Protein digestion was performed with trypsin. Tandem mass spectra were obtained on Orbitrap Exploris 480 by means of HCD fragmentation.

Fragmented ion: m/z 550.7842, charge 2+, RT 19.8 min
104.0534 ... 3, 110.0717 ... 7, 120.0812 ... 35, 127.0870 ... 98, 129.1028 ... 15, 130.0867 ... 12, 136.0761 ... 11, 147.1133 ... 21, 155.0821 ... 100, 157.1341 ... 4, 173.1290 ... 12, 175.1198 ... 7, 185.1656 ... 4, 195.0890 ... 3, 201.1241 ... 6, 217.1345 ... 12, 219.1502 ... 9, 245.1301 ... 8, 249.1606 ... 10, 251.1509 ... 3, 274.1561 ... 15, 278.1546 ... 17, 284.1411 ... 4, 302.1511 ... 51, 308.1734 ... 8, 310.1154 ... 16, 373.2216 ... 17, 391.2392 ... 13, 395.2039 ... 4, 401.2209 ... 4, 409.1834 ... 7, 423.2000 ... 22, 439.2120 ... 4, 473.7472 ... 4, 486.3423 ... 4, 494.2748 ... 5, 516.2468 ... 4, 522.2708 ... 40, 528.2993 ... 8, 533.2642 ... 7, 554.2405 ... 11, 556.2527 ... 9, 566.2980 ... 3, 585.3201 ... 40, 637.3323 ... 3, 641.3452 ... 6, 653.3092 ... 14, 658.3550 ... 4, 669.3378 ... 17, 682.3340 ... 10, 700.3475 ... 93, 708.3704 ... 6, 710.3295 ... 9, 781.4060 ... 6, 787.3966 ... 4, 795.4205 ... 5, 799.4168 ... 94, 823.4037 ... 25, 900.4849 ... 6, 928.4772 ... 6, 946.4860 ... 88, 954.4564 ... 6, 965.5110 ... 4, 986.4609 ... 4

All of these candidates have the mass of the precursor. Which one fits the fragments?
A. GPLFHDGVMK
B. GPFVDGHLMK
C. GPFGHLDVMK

Option: B; peptide: GPFVDGHLMK.

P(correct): 0.99
Interpreted peaks: 104.0534 imm(M), 110.0717 imm(H), 120.0812 imm(F), 127.0870 a2, 129.1028 y1-H2O, 130.0867 y1-NH3, 147.1133 y1, 155.0821 b2, 195.0890 internal-GH, 217.1345 internal-PF-CO, 245.1301 internal-PF, 251.1509 internal-HL, 274.1561 a3, 278.1546 y2, 284.1411 b3-H2O, 302.1511 b3, 308.1734 internal-GHL, 310.1154 internal-DGH, 391.2392 y3, 401.2209 b4, 409.1834 internal-VDGH, 423.2000 internal-DGHL, 439.2120 internal-GHLM, 473.7472 y8++, 516.2468 b5, 522.2708 y9++, 528.2993 y4, 585.3201 y5, 653.3092 internal-PFVDGH, 682.3340 y6-H2O, 700.3475 y6, 710.3295 b7, 781.4060 y7-H2O, 799.4168 y7, 928.4772 y8-H2O, 946.4860 y8, 954.4564 b9